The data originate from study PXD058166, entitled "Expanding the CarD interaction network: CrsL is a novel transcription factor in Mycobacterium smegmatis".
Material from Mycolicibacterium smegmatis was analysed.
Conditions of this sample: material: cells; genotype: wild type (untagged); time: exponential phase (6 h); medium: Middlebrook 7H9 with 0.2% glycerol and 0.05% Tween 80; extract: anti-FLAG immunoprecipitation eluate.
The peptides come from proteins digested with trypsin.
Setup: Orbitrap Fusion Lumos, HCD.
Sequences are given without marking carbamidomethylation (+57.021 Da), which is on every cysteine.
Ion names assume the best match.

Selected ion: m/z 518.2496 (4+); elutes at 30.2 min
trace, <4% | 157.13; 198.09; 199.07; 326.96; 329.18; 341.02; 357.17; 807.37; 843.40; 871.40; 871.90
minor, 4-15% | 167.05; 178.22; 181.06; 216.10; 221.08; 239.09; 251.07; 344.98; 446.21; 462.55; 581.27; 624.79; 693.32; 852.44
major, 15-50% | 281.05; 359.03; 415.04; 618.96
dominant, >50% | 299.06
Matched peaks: 446.21 = y8^2 | 624.79 = y11^2 +EID | 693.32 = y12^2 +H | 462.55 = y12^3 | 807.37 = y14^2 +DI | 871.40 = y16^2 +GA | 581.27 = y16^3 | 618.96 = y17^3 +L | 216.10 = b2 +SQ | 329.18 = b3 +L | 198.09 = b2-H2O | 199.07 = b2-NH3 | 357.17 = LGAD internal | 871.90 = y16^2 isotope
Ranking:
- SQLGADIHEIDNAASRCGR [probable, 90%]
PTMs: only the fixed ones
Molecular formula: C82H136N30O31S
Theoretical neutral mass: 2068.9708 Da
Precursor mass error: -0.8 ppm
Measured neutral mass: 2068.969 Da
Order not shown by the fragments: S1-Q2, G4-A5, D6-I7, E9-D11, N12-R19